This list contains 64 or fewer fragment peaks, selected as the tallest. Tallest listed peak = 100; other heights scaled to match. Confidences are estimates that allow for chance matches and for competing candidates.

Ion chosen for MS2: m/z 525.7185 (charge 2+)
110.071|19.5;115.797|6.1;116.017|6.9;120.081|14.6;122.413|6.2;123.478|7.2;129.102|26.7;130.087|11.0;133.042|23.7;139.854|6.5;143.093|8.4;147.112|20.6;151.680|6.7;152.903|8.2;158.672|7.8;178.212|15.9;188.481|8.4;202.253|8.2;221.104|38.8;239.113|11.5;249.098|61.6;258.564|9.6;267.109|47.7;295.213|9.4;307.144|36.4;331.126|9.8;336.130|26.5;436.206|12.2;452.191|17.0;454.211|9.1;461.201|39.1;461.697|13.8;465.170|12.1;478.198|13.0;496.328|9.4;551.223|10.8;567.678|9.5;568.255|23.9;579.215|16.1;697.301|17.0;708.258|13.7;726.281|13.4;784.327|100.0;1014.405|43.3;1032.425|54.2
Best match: EHSENFC(+57.02)K [confident]
PTMs: carbamidomethylation on C7 | Calculated monoisotopic mass: 1049.4236 Da | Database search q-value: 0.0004 | Order not shown by the fragments: none
Peak assignments: 784.327 (y6+); 249.098 (b2-H2O+); 267.109 (b2+); 461.201 (y7++); 307.144 (y2+); 129.102 (y1-H2O+); 336.130 (b3-H2O+); 568.255 (y4+); 133.042 (imm. C(cam)); 147.112 (y1+); 110.071 (imm. H); 452.191 (y7-H2O++); 697.301 (y5+); 579.215 (b5-H2O+); 120.081 (imm. F); 726.281 (b6-H2O+); 465.170 (b4-H2O+); 239.113 (a2+); 130.087 (y1-NH3+); 551.223 (y4-NH3+); 331.126 (int SEN); 454.211 (y3+)

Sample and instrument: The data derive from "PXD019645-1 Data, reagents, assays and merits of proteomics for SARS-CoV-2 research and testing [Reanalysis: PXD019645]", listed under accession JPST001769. The protease used was trypsin. The instrument in this experiment was Orbitrap Fusion Lumos.